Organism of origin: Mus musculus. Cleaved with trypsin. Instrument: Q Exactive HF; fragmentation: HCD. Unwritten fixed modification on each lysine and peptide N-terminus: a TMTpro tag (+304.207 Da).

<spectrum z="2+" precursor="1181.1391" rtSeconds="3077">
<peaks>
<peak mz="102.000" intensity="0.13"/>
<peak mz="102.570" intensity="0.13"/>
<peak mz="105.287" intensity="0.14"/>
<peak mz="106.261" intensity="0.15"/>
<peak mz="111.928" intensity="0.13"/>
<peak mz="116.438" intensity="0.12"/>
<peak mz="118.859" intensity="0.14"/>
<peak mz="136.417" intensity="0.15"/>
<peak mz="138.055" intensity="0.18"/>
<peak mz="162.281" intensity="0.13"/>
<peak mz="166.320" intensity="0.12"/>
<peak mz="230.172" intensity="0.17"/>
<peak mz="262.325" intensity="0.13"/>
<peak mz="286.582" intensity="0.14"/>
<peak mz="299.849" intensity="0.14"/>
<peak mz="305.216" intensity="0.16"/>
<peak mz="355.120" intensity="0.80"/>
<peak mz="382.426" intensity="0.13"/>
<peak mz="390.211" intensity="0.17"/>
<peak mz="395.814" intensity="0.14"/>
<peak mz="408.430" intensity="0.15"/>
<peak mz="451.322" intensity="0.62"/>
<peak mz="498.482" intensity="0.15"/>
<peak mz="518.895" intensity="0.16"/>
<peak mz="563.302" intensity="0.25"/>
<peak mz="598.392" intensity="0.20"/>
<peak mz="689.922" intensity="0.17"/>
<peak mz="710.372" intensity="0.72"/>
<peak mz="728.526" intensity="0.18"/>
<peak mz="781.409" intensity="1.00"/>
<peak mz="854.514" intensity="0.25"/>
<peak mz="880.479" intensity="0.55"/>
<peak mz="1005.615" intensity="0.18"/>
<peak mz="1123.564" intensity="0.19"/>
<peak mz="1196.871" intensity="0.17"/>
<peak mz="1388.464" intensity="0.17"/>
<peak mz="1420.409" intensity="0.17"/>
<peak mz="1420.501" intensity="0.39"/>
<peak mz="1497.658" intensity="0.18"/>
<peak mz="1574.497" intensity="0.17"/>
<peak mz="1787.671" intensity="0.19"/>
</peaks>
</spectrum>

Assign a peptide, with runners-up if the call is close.
EEFAVPENSTVQQFK
ID confidence: secure, 99%

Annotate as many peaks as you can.
781.409 -> b4, 710.372 -> b3, 451.322 -> y1, 880.479 -> b5, 563.302 -> b2, 854.514 -> y4, 598.392 -> y2, 305.216 -> whole tag